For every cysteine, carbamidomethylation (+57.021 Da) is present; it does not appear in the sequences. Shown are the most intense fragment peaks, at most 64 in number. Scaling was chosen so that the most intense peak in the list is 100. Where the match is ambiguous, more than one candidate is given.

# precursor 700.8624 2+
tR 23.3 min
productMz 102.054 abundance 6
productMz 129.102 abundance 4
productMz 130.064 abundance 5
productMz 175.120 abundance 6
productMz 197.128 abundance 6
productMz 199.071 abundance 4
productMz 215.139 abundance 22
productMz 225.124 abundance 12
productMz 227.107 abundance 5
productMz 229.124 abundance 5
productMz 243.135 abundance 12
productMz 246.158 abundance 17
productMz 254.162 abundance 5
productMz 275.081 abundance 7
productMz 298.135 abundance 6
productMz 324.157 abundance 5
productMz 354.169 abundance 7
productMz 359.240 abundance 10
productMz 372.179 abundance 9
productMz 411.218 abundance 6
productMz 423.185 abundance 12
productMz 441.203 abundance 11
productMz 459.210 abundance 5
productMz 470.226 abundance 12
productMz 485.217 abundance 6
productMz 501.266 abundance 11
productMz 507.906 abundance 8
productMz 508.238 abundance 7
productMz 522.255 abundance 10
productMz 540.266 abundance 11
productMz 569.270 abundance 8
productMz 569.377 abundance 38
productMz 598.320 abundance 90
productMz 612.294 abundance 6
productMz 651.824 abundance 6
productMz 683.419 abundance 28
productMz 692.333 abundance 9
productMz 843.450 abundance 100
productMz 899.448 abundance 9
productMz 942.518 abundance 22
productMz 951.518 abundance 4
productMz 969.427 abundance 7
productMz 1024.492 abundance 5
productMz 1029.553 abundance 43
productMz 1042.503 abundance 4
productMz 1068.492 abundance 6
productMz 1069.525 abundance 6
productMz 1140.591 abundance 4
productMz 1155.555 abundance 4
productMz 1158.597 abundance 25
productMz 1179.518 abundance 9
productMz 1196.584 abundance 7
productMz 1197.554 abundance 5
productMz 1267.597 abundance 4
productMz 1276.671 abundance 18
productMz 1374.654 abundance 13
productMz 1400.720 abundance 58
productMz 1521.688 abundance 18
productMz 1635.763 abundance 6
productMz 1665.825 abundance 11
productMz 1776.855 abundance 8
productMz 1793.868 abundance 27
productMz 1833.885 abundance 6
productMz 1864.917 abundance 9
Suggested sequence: ELESVCNPIIAR (confidence 99%)
Molecular formula: C59H101N17O20S | Theoretical neutral mass: 1399.7129 Da | Intensity explained: 54% | Stretches of unproven order: E1-L2, P8-I9
Identified fragments: 175.120: y(1); 246.158: y(2); 359.240: y(3); 569.377: y(5); 683.419: y(6); 843.450: y(7); 942.518: y(8); 1029.553: y(9); 1158.597: y(10); 243.135: b(2); 372.179: b(3); 459.210: b(4); 1042.503: b(9); 1155.555: b(10); 1140.591: y(10)-18; 225.124: b(2)-18; 354.169: b(3)-18; 441.203: b(4)-18; 540.266: b(5)-18; 1024.492: b(9)-18; 102.054: a(1); 215.139: a(2); 1400.720: parent; 275.081: CN internal; 485.217: CNPI internal

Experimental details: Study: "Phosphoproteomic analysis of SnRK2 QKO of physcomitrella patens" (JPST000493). Recorded for this sample: organism: Physcomitrella patens. The digestion used trypsin. Tandem mass spectra were obtained on TripleTOF 5600.